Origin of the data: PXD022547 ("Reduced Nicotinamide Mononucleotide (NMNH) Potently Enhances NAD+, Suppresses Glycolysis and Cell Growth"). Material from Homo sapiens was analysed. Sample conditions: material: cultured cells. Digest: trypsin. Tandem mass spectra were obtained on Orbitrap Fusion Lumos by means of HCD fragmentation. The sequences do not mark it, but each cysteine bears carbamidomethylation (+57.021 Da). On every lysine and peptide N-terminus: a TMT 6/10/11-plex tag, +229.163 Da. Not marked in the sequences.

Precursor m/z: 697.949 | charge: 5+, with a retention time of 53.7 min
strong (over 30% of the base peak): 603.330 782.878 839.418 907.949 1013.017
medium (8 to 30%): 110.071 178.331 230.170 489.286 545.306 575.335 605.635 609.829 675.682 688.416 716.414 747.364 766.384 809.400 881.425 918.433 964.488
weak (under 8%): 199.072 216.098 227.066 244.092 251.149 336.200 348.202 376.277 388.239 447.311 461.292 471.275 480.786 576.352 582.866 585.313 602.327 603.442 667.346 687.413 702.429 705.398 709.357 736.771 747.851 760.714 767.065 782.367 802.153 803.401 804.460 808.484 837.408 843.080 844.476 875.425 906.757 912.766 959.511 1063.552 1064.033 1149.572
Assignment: ASTNIQDTEGNTPLHLACDEERVEEAK
Estimated probability: 0.99
Close rivals: none found
Modifications: only the fixed ones
Elemental formula: C139[13C]8H239N39[15N]2O54S
Calculated mass: 3484.7146 Da
Share of listed intensity explained: 82%
Bonds covered: 24 of 26
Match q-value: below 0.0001
Taxon: Homo sapiens
Precursor neutral mass: 3484.709 Da
Peak identities: 110.071 -> imm. H | 216.098 -> internal TN | 230.170 -> cleaved tag | 244.092 -> internal QD | 251.149 -> internal LH | 348.202 -> internal PLH | 376.277 -> y1 | 388.239 -> b2 | 447.311 -> y2 | 461.292 -> a3 | 471.275 -> b3-H2O | 480.786 -> y6²⁺ | 489.286 -> b3 | 545.306 -> y7²⁺ | 575.335 -> a4 | 576.352 -> y3 | 585.313 -> b4-H2O | 603.330 -> b4 | 605.635 -> y13³⁺ | 609.829 -> y8²⁺ | 667.346 -> y9²⁺ | 675.682 -> y15³⁺ | 688.416 -> a5 | 705.398 -> y4 | 709.357 -> y16³⁺ | 716.414 -> b5 | 747.364 -> y10²⁺ | 766.384 -> y18³⁺ | 782.878 -> y11²⁺ | 804.460 -> y5 | 809.400 -> y19³⁺ | 839.418 -> y12²⁺ | 843.080 -> y20³⁺ | 844.476 -> b6 | 881.425 -> y21³⁺ | 907.949 -> y13²⁺ | 964.488 -> y14²⁺ | 1013.017 -> y15²⁺ | 1063.552 -> y16²⁺